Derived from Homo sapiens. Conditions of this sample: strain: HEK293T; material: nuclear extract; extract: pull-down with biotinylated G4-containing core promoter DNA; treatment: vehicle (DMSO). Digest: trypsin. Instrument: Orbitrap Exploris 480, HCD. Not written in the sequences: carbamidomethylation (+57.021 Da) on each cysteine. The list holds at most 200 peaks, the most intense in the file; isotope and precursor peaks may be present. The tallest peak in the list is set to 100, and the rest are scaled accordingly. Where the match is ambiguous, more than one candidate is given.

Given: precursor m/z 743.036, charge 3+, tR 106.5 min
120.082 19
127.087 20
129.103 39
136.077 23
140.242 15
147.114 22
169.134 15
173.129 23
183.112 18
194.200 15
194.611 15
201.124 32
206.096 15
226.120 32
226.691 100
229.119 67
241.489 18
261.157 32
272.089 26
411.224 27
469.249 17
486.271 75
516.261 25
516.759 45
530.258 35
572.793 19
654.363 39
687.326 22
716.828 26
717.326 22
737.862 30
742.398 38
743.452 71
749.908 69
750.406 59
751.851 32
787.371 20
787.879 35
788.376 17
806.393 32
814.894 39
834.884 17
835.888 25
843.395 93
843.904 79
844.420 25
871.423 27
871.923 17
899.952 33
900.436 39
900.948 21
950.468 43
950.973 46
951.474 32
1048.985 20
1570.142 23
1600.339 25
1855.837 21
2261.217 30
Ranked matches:
1. LDVTLGPVPEIGGSEAPAPQNK + a calcium ion in place of two protons (+37.947 Da) (site open): low
Assigned peaks: 129.103: y1-H2O, 147.114: y1, 201.124: a2, 229.119: b2, 261.157: y2, 411.224: b4-H2O, 469.249: y4-NH3, 486.271: y4, 654.363: y6, 716.828: y14++, 717.326: y14++ isotope, 814.894: y16++, 834.884: y17-NH3++, 843.395: y17++, 843.904: y17++ isotope, 899.952: y18++, 950.468: y19++, 950.973: y19++ isotope, 951.474: y19++ 2nd isotope